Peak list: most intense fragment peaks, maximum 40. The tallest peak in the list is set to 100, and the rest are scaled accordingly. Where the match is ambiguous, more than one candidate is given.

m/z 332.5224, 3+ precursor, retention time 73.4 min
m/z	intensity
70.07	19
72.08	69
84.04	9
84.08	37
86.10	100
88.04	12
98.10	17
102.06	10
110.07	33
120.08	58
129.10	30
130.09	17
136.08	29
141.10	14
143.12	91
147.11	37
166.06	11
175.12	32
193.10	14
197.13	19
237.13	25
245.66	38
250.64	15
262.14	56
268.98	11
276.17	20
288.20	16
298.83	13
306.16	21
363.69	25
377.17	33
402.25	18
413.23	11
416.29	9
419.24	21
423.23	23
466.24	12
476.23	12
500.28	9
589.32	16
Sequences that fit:
- [Carbamidomethyl]-LVHLVDDK: 85%
PTMs: carbamidomethylation on the N-terminus | Intensity explained: 57% | Cleavages seen: 7 of 7 | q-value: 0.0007 | Neutral mass: 994.545 Da | Residues the ladder does not order: none
Fragment assignments: 86.10 (immonium L/I); 143.12 (a1); 72.08 (immonium V); 262.14 (y2); 147.11 (y1); 84.08 (immonium K-NH3); 110.07 (immonium H); 377.17 (y3); 129.10 (y1-H2O); 363.69 (y6++); 237.13 (internal-VH); 130.09 (y1-NH3); 589.32 (y5); 88.04 (immonium D); 476.23 (y4); 413.23 (y7++)

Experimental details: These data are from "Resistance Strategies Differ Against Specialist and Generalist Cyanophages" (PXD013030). The peptides come from proteins digested with trypsin. The spectra come from Q Exactive, and fragmentation was by HCD.